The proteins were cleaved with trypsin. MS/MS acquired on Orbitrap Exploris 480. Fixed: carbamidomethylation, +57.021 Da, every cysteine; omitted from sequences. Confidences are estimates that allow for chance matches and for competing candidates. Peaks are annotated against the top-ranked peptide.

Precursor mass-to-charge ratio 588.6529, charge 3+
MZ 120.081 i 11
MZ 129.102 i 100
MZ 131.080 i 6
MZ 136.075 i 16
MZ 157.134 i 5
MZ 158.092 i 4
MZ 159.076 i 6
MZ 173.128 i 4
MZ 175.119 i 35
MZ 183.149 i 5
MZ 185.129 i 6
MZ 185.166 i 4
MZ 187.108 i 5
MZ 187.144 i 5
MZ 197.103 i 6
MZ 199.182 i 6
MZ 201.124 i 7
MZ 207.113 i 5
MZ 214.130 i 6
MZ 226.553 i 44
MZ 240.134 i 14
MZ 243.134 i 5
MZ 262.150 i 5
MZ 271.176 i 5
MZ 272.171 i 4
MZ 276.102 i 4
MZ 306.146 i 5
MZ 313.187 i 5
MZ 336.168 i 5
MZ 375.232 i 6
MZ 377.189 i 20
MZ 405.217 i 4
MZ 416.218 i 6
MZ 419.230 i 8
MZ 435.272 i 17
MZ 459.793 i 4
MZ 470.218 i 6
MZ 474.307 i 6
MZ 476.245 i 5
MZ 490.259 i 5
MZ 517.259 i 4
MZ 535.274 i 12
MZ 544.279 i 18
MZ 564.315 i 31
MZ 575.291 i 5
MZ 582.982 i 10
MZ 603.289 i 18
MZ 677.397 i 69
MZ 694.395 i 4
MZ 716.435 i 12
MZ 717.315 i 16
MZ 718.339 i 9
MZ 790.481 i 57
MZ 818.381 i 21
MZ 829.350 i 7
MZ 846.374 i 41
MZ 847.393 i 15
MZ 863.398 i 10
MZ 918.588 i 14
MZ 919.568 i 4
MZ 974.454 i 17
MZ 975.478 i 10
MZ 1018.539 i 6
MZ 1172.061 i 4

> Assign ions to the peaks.
* 677.397 = y5
* 790.481 = y6
* 846.374 = b7
* 175.119 = y1
* 564.315 = y4
* 818.381 = a7
* 377.189 = b3
* 603.289 = b5
* 544.279 = b9++
* 435.272 = y3
* 136.075 = imm(Y)
* 918.588 = y7
* 535.274 = b9-H2O++
* 120.081 = imm(F)
* 582.982 = p-NH3+++
* 829.350 = b7-NH3
* 197.103 = b2-NH3
* 214.130 = b2
* 575.291 = a5
* 271.176 = y2-NH3
* 243.134 = internal IE
* 158.092 = y1-NH3
* 459.793 = y7++

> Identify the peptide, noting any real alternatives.
1) GRYPENEKIIEFIR (high)

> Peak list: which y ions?
y1, y3, y4, y5, y6 and y7.